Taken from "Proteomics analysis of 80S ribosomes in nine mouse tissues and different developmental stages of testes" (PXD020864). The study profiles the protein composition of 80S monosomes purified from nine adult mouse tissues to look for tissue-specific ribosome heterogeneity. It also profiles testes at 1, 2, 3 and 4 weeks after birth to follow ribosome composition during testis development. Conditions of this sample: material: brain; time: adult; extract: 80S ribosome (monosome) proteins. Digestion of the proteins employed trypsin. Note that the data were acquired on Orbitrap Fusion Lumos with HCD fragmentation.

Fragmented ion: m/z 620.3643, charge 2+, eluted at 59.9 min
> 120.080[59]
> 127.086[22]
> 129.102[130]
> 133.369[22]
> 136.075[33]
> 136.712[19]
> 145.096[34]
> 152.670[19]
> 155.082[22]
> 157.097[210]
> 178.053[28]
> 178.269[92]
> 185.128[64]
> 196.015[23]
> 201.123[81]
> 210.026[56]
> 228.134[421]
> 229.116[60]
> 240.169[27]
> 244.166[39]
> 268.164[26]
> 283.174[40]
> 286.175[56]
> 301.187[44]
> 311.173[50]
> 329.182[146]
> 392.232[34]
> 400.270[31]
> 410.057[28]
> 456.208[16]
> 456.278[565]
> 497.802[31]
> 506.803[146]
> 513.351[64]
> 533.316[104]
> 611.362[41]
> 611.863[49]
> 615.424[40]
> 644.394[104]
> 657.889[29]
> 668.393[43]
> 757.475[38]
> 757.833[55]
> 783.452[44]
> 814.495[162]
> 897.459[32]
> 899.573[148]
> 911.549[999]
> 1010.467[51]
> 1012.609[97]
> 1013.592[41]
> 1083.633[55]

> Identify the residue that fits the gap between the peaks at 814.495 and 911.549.
Subtraction gives 97.054, which matches the residue mass of proline (P) (97.053).

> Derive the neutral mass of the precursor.
The value is 1238.714 Da, the product of (m/z − 1.00728) and 2.

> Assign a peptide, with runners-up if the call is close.
[+43.0058]-LATPGLMIRPK - 0.85

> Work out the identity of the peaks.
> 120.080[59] n/a
> 127.086[22] PG-CO internal
> 129.102[130] a1
> 133.369[22] n/a
> 136.075[33] n/a
> 136.712[19] n/a
> 145.096[34] n/a
> 152.670[19] n/a
> 155.082[22] PG internal
> 157.097[210] b1
> 178.053[28] n/a
> 178.269[92] n/a
> 185.128[64] n/a
> 196.015[23] n/a
> 201.123[81] n/a
> 210.026[56] n/a
> 228.134[421] b2
> 229.116[60] n/a
> 240.169[27] n/a
> 244.166[39] y2
> 268.164[26] PGL internal
> 283.174[40] n/a
> 286.175[56] n/a
> 301.187[44] a3
> 311.173[50] b3-H2O
> 329.182[146] b3
> 392.232[34] n/a
> 400.270[31] y3
> 410.057[28] n/a
> 456.208[16] n/a
> 456.278[565] y8 2+
> 497.802[31] y9-H2O 2+
> 506.803[146] y9 2+
> 513.351[64] y4
> 533.316[104] y10-H2O 2+
> 611.362[41] precursor-H2O 2+
> 611.863[49] precursor-H2O 2+ isotope
> 615.424[40] n/a
> 644.394[104] y5
> 657.889[29] n/a
> 668.393[43] PGLMIR internal
> 757.475[38] y6
> 757.833[55] n/a
> 783.452[44] n/a
> 814.495[162] y7
> 897.459[32] n/a
> 899.573[148] n/a
> 911.549[999] y8
> 1010.467[51] n/a
> 1012.609[97] y9
> 1013.592[41] n/a
> 1083.633[55] y10